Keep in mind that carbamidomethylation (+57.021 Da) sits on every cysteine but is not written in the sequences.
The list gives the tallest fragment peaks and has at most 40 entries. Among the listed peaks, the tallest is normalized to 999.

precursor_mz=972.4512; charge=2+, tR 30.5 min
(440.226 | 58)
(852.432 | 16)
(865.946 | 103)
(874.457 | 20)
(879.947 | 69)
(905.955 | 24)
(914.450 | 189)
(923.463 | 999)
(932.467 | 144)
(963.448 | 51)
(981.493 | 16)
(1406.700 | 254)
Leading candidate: DRS[Phospho]VPNLTEGSLHEPGR 85%
Chemical formula: C77H127N26O31P; Theoretical neutral mass: 1942.8898 Da; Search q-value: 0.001; Protein match: Ankyrin repeat domain-containing protein 27 (ANKRD27, Q96NW4); Taxon: Homo sapiens; Observed mass: 1942.888 Da; Order not shown by the fragments: D1-V4, P5-T8, G10-R17
Fragment ions: precursor-H3PO4^2 923.463 | y13 1406.700 | y16-H3PO4^2 865.946 | b4-H3PO4 440.226 | b8 963.448 | y9 981.493 | y8 852.432

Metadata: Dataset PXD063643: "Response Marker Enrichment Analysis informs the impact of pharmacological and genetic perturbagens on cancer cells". organism=Homo sapiens. Recorded for this sample: strain: MV4-11; material: acute myeloid leukaemia cell line cells; health: acute myeloid leukaemia; extract: phosphopeptide enrichment (TiO2). Digest: trypsin. Instrument for these spectra: Q Exactive.